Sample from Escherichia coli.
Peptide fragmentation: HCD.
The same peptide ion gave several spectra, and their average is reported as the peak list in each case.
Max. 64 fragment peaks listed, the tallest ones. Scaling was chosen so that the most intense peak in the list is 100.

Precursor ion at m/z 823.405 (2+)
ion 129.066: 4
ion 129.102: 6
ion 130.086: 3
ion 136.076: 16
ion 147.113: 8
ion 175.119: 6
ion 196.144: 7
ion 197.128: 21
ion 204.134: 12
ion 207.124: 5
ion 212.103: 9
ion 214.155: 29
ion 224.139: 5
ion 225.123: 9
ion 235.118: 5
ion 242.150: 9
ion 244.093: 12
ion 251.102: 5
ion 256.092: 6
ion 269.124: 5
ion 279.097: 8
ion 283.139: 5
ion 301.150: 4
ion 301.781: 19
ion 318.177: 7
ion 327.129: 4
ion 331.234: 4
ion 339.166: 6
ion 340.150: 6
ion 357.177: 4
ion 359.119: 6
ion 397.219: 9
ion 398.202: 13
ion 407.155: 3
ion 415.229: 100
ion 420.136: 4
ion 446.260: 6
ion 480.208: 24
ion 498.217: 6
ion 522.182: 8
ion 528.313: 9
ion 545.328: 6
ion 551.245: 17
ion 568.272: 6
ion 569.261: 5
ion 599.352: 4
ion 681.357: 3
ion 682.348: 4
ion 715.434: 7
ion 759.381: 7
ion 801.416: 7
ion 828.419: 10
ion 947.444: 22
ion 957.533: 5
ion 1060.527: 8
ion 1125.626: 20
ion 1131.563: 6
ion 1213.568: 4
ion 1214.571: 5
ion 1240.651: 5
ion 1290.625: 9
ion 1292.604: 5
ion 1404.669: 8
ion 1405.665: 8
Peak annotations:
y4	415.229
a2	214.155
y9	947.444
y4-NH3	398.202
y2	204.134
b2	242.150
int PN	212.103
y5	528.313
y4-H2O	397.219
b2-NH3	225.123
y1	147.113
y10	1060.527
y14 M+1	1405.665
y14	1404.669
y7	759.381
y3	318.177
b3-H2O	339.166
b5-NH3	498.217
y11	1131.563
b3-NH3	340.150
b6-H2O	568.272
y1-H2O	129.102
b12-H2O M+1	1214.571
int PNG	269.124
b6-NH3	569.261
b2-H2O	224.139
y6	599.352
b3	357.177
b12-H2O	1213.568
int GMC[Carbamidomethyl]A	420.136
y3-NH3	301.150
y1-NH3	130.086
b7-H2O	681.357
Assignment: QLDGTAIGMC[Carbamidomethyl]ALPNGK
Estimated confidence: 99%
Mods: carbamidomethylation on C10; Formula: C68H116N20O23S2; Source protein: Uncharacterized protein YdbJ (ydbJ, P0ACW2); Species: Escherichia coli; Order not fixed by the main ion series: Q1-L2, G4-T5, G8-M9